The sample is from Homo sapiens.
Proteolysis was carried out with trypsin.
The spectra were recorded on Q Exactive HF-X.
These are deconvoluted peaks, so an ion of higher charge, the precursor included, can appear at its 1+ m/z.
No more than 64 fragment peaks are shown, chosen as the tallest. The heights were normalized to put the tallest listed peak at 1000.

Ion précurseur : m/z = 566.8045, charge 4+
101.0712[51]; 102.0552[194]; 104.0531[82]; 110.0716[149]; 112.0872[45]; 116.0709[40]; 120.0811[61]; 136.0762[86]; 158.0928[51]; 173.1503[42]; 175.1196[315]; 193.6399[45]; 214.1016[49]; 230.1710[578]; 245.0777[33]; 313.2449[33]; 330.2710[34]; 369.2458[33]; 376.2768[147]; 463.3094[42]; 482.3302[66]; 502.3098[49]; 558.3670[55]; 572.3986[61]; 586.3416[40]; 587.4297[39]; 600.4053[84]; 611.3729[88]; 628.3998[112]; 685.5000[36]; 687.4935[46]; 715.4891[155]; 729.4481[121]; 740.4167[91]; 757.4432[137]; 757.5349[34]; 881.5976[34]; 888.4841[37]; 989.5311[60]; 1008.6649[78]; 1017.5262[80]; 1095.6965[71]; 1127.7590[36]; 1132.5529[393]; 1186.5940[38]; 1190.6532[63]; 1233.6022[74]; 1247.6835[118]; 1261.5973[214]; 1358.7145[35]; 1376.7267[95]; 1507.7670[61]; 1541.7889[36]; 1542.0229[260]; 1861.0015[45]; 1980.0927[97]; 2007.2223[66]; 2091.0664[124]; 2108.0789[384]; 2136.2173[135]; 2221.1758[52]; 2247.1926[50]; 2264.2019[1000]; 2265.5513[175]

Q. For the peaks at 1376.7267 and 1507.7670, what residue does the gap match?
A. Difference 131.0403, in line with methionine (M) (residue mass 131.0405).

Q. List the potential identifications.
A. (+229.16)-RIEEMEDELQK(+229.16)TER, probability 0.99

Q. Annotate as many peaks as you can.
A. 101.0712 immonium Q; 102.0552 immonium E; 104.0531 immonium M; 112.0872 immonium R-NH3; 158.0928 y(1)-NH3; 175.1196 y(1); 193.6399 b(1)²⁺; 230.1710 tag ion; 482.3302 b(2)-NH3; 502.3098 y(6)²⁺; 600.4053 a(3); 611.3729 b(3)-NH3; 628.3998 b(3); 729.4481 a(4); 740.4167 b(4)-NH3; 757.4432 b(4); 888.4841 b(5); 989.5311 a(6); 1017.5262 b(6); 1132.5529 b(7); 1233.6022 a(8); 1247.6835 y(8); 1261.5973 b(8); 1358.7145 y(9)-H2O; 1376.7267 y(9); 1507.7670 y(10); 2264.2019 parent

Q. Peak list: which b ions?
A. b1, b3, b4, b5, b6, b7 and b8.

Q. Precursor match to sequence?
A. The m/z should be 566.8044 in theory, so the error is +0.2 ppm.

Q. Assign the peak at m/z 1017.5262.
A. The identity of the m/z 1017.5262 peak is b(6): the first 6 residues (RIEEME), charge 1+.